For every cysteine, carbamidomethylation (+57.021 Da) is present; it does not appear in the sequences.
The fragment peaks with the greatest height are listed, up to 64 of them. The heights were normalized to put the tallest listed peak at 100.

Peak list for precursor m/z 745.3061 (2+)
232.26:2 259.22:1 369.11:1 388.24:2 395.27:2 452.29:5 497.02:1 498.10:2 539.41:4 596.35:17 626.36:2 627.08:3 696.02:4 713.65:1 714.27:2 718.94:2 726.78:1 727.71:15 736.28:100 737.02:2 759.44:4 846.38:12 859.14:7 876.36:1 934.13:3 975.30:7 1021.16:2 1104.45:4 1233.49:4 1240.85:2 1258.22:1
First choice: QQEEESYGSGYGR
Estimated probability: 99%
Close rivals: none
PTMs: none; Formula: C61H88N18O26; Precursor mass error: -9.4 ppm; Intensity explained: 78%; Cleavages seen: 10 of 12
Annotated peaks: y2 = 232.26; y3 = 395.27; y4 = 452.29; y5 = 539.41; y6 = 596.35; y7 = 759.44; y8 = 846.38; y9 = 975.30; y10 = 1104.45; y11 = 1233.49; b4-NH3 = 498.10; b5-NH3 = 627.08; b6-NH3 = 714.27; b7-H2O = 876.36; prec-H2O^2 = 736.28

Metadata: Sample source (organism): Oryza sativa. Shotgun proteogenomics of undifferentiated cultured rice cells to build a proteome database that maps peptides to the rice genome and finds novel gene features. Tryptic digests were analysed unfractionated or after strong cation exchange or isoelectric focusing fractionation. Experimental condition: material: undifferentiated cultured cells; extract: tryptic digest; fraction: IEF fraction 1. Enzyme used for proteolysis: trypsin. The mass spectrometer was LTQ Orbitrap. Expect fragment mass errors of up to 0.5 m/z.